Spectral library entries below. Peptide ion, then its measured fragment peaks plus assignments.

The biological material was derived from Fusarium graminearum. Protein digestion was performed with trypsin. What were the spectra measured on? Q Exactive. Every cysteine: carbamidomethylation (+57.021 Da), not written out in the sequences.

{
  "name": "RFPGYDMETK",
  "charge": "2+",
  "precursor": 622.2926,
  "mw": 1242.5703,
  "msms": {"86.098": 3, "101.108": [3, "immonium K"], "102.055": [16, "immonium E"], "104.054": [21, "immonium M"], "112.088": [4, "immonium R-NH3"], "129.103": [49, "y1-H2O"], "130.078": 2, "130.087": [30, "y1-NH3"], "136.076": [4, "immonium Y"], "142.539": 2, "145.367": 2, "147.113": [43, "y1"], "157.109": 7, "185.819": 2, "187.109": 3, "213.086": 4, "213.124": 5, "219.080": 4, "230.151": [17, "y2-H2O"], "231.136": [3, "y2-NH3"], "248.161": [79, "y2"], "259.156": 6, "261.090": [6, "internal ME"], "262.718": 2, "276.183": [8, "a2"], "287.151": [5, "b2-NH3"], "304.178": [12, "b2"], "341.182": 2, "359.196": [11, "y3-H2O"], "362.140": [2, "internal MET"], "368.673": [3, "b6++"], "377.203": [5, "y3"], "404.167": 3, "410.992": 2, "433.171": [6, "internal PGYD"], "458.248": [3, "b4"], "508.245": [15, "y4"], "549.239": [3, "b9++"], "593.327": 3, "604.287": [3, "b5-NH3"], "613.289": [15, "prec-H2O++"], "626.404": 3, "664.357": 4, "719.318": [8, "b6-NH3"], "736.344": [100, "b6"], "850.356": [3, "b7-NH3"], "867.386": [31, "b7"], "940.403": [8, "y8"], "951.402": 4, "968.429": [39, "a8"], "979.399": [4, "b8-NH3"], "996.427": [62, "b8"], "1052.449": 4, "1053.456": 8, "1069.476": [17, "y9-H2O"], "1079.472": [6, "b9-H2O"], "1097.476": [12, "b9"], "1115.494": 4}
}
Posterior probability: 99%

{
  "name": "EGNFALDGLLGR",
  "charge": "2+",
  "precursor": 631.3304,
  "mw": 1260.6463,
  "msms": {"87.056": [20, "immonium N"], "88.040": [4, "immonium D"], "92.289": 3, "102.056": [8, "a1"], "110.072": 7, "120.081": [42, "immonium F"], "129.103": 8, "136.076": 15, "147.113": 4, "157.134": 3, "158.093": [6, "y1-NH3"], "169.061": [20, "b2-H2O"], "172.072": [6, "internal GN"], "173.129": 18, "175.120": [16, "y1"], "187.071": [10, "b2"], "191.118": [3, "internal FA-CO"], "201.124": 6, "215.115": [4, "y2-NH3"], "217.098": 4, "219.113": [5, "internal FA"], "232.141": [23, "y2"], "234.125": [12, "internal NF-CO"], "235.146": 4, "238.083": 5, "255.109": 3, "262.120": [8, "internal NF"], "274.120": 4, "283.105": [57, "b3-H2O"], "286.140": [10, "internal LDG"], "301.114": [28, "b3"], "319.141": [5, "internal GNF"], "327.132": 5, "328.198": [6, "y3-NH3"], "333.156": [4, "internal NFA"], "345.158": 5, "345.225": [15, "y3"], "373.151": 7, "385.150": 12, "399.225": [4, "internal LDGL"], "402.179": 25, "403.171": 6, "411.169": 4, "413.147": 4, "420.189": [8, "a4"], "430.172": [31, "b4-H2O"], "448.184": [7, "b4"], "456.186": 10, "458.309": [6, "y4"], "470.265": 4, "474.199": 6, "484.182": 5, "501.208": [10, "b5-H2O"], "502.201": 3, "515.332": [80, "y5"], "519.221": [4, "b5"], "570.294": 6, "571.296": 7, "612.348": [4, "y6-H2O"], "743.443": [100, "y7"], "796.468": [5, "y8-H2O"], "814.481": [95, "y8"], "961.551": [24, "y9"], "971.537": 4}
}
Posterior probability: 99%